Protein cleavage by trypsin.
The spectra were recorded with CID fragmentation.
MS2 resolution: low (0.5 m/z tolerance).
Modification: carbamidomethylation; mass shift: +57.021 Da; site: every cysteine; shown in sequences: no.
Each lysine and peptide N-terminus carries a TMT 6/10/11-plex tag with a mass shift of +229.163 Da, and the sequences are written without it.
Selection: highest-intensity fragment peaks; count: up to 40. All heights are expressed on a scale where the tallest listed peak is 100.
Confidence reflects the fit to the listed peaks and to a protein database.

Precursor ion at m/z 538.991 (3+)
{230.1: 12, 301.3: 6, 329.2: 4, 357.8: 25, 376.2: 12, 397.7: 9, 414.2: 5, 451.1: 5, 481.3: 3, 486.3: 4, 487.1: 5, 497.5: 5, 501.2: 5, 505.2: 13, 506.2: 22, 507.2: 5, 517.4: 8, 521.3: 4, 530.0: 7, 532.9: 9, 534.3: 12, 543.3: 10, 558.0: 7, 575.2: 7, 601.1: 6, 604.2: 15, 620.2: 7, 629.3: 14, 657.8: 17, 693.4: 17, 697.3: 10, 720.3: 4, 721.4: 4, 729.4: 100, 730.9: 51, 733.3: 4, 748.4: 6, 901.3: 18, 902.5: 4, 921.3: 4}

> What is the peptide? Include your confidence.
ALSGRPAEVEK (99%)

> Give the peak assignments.
b5^2+ at 357.8, b8^2+ at 506.2, y6 at 901.3, y10^2+ at 657.8, y3 at 604.2, y2 at 505.2, y1 at 376.2, b5-NH3 at 697.3, b6-NH3^2+ or b6-H2O^2+ at 397.7, parent-H2O^3+ at 532.9, b10^2+ at 620.2, y9^2+ at 601.1, b1 at 301.3, b3 at 501.2, b2 at 414.2, y2-H2O at 487.1, y6^2+ at 451.1, y4 at 733.3, y6 M+1 at 902.5

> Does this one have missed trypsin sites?
No.